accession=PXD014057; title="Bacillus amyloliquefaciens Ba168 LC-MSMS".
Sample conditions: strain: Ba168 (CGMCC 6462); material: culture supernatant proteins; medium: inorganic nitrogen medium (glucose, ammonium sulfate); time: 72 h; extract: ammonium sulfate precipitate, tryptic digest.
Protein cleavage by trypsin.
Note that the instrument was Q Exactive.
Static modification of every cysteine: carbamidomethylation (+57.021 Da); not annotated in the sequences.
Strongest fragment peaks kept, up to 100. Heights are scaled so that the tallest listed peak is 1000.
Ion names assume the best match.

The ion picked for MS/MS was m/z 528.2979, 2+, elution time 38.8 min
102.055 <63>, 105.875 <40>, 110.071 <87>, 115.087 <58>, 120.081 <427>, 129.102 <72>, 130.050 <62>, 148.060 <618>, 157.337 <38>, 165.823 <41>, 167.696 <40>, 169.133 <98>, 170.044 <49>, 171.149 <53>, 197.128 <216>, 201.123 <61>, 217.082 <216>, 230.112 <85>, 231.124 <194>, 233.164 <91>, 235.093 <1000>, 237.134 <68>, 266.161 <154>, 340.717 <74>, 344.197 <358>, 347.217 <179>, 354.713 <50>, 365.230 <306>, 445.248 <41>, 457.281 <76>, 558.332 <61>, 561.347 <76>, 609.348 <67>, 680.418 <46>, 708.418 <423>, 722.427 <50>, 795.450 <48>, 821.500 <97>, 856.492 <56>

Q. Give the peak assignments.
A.
y1 +E: 148.06
y2 +S: 235.09
b2 +KH: 266.16
b3 +V: 365.23
b5 +PV: 561.35
b6 +F: 708.42
b6^2: 354.71
b7 +I: 821.50
y1-18: 130.05
y2-18: 217.08
b3-18: 347.22
int. VP-28: 169.13
int. VP: 197.13
int. IS: 201.12
int. HV: 237.13
int. PVF: 344.20
int. PVFI: 457.28
Imm-E: 102.06
Imm-H: 110.07
Imm-F: 120.08

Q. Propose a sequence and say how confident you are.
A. KHVPVFISE
Conf.: 99%

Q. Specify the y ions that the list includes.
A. y1 and y2.